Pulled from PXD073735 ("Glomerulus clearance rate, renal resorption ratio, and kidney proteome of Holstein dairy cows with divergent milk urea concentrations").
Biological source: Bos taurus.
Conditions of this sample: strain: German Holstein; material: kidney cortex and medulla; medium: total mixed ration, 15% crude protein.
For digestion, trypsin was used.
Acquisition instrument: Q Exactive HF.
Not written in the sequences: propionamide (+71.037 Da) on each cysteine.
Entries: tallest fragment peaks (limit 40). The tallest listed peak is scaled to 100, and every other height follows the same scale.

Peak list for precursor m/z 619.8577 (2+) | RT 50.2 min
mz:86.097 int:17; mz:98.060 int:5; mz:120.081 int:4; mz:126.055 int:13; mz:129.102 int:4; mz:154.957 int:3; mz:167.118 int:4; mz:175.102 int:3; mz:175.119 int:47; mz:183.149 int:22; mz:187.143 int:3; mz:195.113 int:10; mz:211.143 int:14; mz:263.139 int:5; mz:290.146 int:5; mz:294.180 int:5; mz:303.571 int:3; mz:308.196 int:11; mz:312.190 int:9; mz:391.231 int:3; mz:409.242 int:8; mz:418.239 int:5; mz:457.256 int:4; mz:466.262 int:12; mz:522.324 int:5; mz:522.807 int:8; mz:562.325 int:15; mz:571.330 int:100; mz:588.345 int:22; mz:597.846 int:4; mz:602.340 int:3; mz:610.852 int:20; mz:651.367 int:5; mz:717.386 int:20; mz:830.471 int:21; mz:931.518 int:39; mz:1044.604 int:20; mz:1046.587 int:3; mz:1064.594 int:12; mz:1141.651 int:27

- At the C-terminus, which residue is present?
  R, that is, arginine.

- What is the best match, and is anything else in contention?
  PPLTLEGIKDR [0.99]

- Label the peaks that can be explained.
  - 86.10: imm. L/I
- 167.12: a2
- 175.12: y1
- 183.15: internal PL-CO
- 195.11: b2
- 211.14: internal PL
- 290.15: y2
- 294.18: internal PLT-H2O
- 308.20: b3
- 312.19: internal PLT
- 391.23: b4-H2O
- 409.24: b4
- 418.24: y3
- 457.26: y8-H2O++
- 466.26: y8++
- 522.32: b5
- 522.81: y9++
- 562.33: y10-H2O++
- 571.33: y10++
- 588.35: y5
- 610.85: parent-H2O++
- 651.37: b6
- 717.39: y6
- 830.47: y7
- 931.52: y8
- 1044.60: y9
- 1046.59: b10-H2O
- 1064.59: b10
- 1141.65: y10